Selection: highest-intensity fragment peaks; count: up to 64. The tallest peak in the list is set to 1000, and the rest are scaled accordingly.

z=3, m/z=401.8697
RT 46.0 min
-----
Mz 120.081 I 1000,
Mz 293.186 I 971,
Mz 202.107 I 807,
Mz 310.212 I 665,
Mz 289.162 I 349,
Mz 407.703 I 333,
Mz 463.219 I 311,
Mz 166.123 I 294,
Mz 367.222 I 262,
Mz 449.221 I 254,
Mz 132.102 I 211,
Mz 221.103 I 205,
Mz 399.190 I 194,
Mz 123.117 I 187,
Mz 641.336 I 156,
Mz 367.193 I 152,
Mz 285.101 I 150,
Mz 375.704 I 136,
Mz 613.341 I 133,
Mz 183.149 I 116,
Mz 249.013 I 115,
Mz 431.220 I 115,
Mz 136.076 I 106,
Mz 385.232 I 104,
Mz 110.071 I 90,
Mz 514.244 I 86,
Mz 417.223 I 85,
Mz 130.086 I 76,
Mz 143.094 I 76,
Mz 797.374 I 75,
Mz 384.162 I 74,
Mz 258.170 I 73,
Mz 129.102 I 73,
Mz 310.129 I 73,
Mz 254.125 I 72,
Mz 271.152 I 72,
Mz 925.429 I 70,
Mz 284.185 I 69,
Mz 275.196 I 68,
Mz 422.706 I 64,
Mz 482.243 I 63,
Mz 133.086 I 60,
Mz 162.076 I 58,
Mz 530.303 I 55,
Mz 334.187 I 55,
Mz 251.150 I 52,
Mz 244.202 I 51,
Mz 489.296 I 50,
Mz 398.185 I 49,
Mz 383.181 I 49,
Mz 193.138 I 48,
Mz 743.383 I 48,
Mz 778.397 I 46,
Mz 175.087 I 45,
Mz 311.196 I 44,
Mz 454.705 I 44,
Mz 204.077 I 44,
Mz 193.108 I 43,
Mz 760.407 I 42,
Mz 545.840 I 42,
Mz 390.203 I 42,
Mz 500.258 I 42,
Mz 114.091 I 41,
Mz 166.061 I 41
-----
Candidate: M[+15.9949]HLDRQQFL
Estimated confidence: 99%
Formula: C52H82N16O15S
Calculated mass: 1202.5866 Da
Error: +0.5 ppm
Matched intensity: 26%
Backbone bonds with an ion: 5 of 8
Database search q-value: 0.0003
Protein: Protein transport protein Sec24D (SEC24D, O94855)
Protein positions: 666-674
Order not shown by the fragments: M1-H2, D4-Q6
Fragment ions: y1 132.102, b2 285.101, b3 398.185, b6 797.374, b6^2+ 399.190, b7 925.429, b7^2+ 463.219, y1-H2O 114.091, y3-NH3 390.203, b2-CH4SO 221.103, b3-CH4SO 334.187, b7-NH3^2+ 454.705, H immonium 110.071, F immonium 120.081

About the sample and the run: organism=Homo sapiens. The sample: extract: HLA-I bound peptides (immunoprecipitation). Undigested sample; no protease applied. Instrument used: Orbitrap Fusion Lumos. Fragmentation used: HCD.